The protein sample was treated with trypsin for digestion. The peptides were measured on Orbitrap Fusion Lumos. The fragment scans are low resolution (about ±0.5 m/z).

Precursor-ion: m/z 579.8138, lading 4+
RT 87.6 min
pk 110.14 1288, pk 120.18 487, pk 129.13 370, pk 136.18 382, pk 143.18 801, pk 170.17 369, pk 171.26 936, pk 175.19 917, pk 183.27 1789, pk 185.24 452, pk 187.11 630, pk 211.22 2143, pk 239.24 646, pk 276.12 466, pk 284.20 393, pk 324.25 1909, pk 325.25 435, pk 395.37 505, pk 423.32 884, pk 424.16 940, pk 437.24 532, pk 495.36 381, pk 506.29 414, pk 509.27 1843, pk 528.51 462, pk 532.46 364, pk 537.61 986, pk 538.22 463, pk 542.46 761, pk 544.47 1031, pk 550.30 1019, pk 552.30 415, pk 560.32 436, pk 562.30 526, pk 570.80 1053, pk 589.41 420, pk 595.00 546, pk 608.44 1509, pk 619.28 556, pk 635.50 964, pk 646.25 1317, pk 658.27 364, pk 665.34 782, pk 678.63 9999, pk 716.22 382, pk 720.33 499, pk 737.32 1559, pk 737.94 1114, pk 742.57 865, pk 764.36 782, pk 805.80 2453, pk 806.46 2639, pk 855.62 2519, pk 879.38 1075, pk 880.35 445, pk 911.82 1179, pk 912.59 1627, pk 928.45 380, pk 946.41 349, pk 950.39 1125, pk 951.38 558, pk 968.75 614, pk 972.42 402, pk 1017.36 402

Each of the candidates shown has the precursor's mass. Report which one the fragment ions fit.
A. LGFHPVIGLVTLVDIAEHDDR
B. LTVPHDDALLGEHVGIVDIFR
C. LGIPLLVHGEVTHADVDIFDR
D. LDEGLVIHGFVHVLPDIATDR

Option C: LGIPLLVHGEVTHADVDIFDR.

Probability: 0.99
Fragment annotation:
ion	m/z
immonium H	110.14
immonium F	120.18
a2	143.18
b2	171.26
y1	175.19
b3	284.20
y3	437.24
y14^3+	537.61
y9^2+	544.47
y4	550.30
y15^3+	570.80
b6-18	589.41
y10^2+	595.00
y16^3+	608.44
y11-18^2+	635.50
y17^3+	646.25
y5	665.34
y18^3+	678.63
y13^2+	737.32
y6	764.36
y14^2+	805.80
y15^2+	855.62
y7	879.38
y7 13C	880.35
y16^2+	911.82
y8	950.39
y8 13C	951.38
y17^2+	968.75